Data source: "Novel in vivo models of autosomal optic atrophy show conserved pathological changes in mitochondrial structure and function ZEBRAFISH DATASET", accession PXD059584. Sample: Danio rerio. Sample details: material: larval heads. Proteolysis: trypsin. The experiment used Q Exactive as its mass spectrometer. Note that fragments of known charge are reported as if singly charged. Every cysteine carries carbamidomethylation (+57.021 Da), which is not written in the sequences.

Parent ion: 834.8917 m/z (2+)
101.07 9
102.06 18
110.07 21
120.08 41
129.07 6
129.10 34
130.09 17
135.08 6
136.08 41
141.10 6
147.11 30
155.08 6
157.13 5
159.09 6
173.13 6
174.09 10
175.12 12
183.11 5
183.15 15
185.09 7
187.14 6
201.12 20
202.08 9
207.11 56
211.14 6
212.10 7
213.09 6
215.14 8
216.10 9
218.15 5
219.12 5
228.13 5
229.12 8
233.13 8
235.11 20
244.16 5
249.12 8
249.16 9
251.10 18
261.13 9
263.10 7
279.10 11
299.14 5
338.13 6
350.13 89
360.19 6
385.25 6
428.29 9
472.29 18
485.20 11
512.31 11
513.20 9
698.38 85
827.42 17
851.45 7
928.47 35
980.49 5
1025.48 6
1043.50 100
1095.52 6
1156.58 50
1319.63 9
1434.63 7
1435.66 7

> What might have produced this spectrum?
SFDYIDTEPESPLR, 99%

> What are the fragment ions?
y9 (1043.50), b3 (350.13), y6 (698.38), a2 (207.11), y10 (1156.58), imm. Y (136.08), imm. F (120.08), y8 (928.47), b2 (235.11), int(ID-CO) (201.12), int(DY-CO) (251.10), y4 (472.29), imm. E (102.06), y7 (827.42), int(PL-CO) (183.15), y1 (175.12), int(DY) (279.10), a4 (485.20), b4 (513.20), int(ID) (229.12), int(FD) (263.10), int(SP) (185.09), y3 (385.25), int(PL) (211.14), y9-H2O (1025.48)

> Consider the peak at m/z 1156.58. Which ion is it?
That peak, m/z 1156.58, is y10: the last 10 residues (IDTEPESPLR), charge 1+.